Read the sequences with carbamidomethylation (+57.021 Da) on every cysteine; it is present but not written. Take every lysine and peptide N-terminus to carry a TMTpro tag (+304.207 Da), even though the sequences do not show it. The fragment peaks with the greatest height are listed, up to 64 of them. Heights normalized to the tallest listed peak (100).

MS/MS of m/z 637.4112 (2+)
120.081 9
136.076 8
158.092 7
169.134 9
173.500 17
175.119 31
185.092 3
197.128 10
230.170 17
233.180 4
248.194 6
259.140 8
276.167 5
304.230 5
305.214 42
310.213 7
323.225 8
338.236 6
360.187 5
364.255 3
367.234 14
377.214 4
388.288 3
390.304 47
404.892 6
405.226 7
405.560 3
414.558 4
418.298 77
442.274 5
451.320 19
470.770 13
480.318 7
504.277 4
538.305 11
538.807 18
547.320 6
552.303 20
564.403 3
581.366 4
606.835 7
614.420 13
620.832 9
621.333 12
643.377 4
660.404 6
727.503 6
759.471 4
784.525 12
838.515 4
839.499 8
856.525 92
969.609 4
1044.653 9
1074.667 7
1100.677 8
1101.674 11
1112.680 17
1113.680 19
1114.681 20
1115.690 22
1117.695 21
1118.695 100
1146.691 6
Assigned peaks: y1 (175.119), y2 (276.167), y3 (377.214), y5 (547.320), y6 (660.404), y7 (759.471), y8 (856.525), b1 (418.298), b3 (614.420), b4 (727.503), b5 (784.525), y1-NH3 (158.092), y2-NH3 (259.140), y3-NH3 (360.187), y6-NH3 (643.377), y8-H2O (838.515), y8-NH3 (839.499), a1 (390.304), int. PVL (310.213), int. PVLG (367.234), int. PVLGL (480.318), int. PVLGLT (581.366), whole tag (305.214)
Peptide: IPVLGLTTR
Reliability: confident, 99%
Modified residues: only the fixed ones; Calculated mass: 1272.8090 Da; Matched intensity: 45%; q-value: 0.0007; Species: Rattus norvegicus; Measured neutral mass: 1272.808 Da

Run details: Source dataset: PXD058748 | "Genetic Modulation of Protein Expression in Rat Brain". The material is from Rattus norvegicus. Conditions of this sample: material: whole brain. The digesting enzyme was trypsin. Note that the data were acquired on Orbitrap Fusion with HCD fragmentation.